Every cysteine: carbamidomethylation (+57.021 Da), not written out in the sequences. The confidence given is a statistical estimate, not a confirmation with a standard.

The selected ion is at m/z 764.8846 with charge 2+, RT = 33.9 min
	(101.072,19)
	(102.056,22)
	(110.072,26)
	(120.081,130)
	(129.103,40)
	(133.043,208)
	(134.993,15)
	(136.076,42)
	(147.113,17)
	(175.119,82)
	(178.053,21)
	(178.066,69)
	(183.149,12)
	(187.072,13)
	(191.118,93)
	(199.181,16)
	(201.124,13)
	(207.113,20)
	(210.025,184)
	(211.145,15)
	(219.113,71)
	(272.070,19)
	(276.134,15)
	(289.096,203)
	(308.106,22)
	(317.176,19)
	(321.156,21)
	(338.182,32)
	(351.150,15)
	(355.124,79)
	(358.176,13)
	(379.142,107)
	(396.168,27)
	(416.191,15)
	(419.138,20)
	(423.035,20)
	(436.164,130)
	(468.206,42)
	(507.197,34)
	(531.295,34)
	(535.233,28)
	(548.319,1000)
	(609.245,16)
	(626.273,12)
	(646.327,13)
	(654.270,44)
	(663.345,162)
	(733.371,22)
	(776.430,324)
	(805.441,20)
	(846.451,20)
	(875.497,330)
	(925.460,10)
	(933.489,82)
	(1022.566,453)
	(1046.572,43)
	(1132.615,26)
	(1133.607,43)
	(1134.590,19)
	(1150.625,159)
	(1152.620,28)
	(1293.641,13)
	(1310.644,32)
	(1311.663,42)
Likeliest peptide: AFCQFVLDPIYR
Estimated probability: 99%
Could also be: none found
Modifications: only the fixed ones; Molecular formula: C72H105N17O18S; Calculated mass: 1527.7544 Da; Mass error: +0.1 ppm; Explained intensity: 79%; Backbone bonds with an ion: 9 of 11; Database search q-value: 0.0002; From protein: Eukaryotic translation elongation factor 2, putative (ACA1_220140, L8GT20); Protein positions: 270-281; Organism: Acanthamoeba castellanii
Fragment assignments: y1 at 175.119, y2 at 338.182, y4 at 548.319, y5 at 663.345, y6 at 776.430, y7 at 875.497, y8 at 1022.566, y9 at 1150.625, y10 at 1310.644, b2 at 219.113, b3 at 379.142, b4 at 507.197, b5 at 654.270, y2-NH3 at 321.156, y4-NH3 at 531.295, y9-H2O at 1132.615, y9-NH3 at 1133.607, a2 at 191.118, a3 at 351.150, a5 at 626.273, PI-CO internal at 183.149, PI internal at 211.145, QF internal at 276.134, CQ internal at 289.096, FC internal at 308.106, FCQ internal at 436.164, CQFV internal at 535.233, immonium Q at 101.072, immonium F at 120.081, immonium C(cam) at 133.043, immonium Y at 136.076

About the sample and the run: The analysed material came from Acanthamoeba castellanii str. Neff. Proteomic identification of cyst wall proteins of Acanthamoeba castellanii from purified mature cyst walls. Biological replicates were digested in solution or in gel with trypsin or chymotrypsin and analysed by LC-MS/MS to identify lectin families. Recorded for this sample: strain: Neff; material: purified mature cyst walls. Digestion was done with trypsin.